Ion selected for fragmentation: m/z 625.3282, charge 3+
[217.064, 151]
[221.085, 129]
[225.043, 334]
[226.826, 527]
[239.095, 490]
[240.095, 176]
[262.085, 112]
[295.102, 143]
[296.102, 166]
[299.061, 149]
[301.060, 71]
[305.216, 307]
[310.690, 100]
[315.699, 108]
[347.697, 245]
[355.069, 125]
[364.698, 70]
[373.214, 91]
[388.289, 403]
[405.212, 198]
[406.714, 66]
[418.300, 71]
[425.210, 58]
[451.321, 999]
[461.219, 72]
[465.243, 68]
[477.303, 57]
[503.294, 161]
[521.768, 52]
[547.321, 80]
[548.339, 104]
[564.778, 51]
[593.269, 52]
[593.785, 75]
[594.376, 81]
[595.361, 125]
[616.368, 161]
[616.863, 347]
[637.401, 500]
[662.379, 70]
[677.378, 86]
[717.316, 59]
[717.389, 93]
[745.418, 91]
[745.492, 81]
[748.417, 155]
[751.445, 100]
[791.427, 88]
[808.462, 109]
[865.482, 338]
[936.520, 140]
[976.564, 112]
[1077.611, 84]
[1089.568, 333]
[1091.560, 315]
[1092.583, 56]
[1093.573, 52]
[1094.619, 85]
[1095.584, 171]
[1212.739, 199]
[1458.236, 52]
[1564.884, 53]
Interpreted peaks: 451.321 y1 +K[TMTpro], 637.401 y2 +W, 751.445 y3 +N, 808.462 y4 +G, 865.482 y5 +G, 936.520 y6 +A, 262.085 b2 +M[Oxidation]N, 347.697 b3^2 +K[TMTpro], 405.212 b4^2 +D, 310.690 y2-NH3^2, 791.427 y4-NH3, 745.418 b4-CH4SO, 461.219 b5-NH3^2, 662.379 int(NK[TMTpro]D), 677.378 int(K[TMTpro]DE), 748.417 int(K[TMTpro]DEA), 305.216 cleaved tag
What it could be:
* M[Oxidation]NK[TMTpro]DEAGGNWK[TMTpro] (99%)
Mass error: -1.1 ppm | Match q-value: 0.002 | Measured neutral mass: 1872.963 Da | Residues the ladder does not order: M1-N2

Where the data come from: Protein digestion was performed with trypsin. Measured on Orbitrap Fusion Lumos.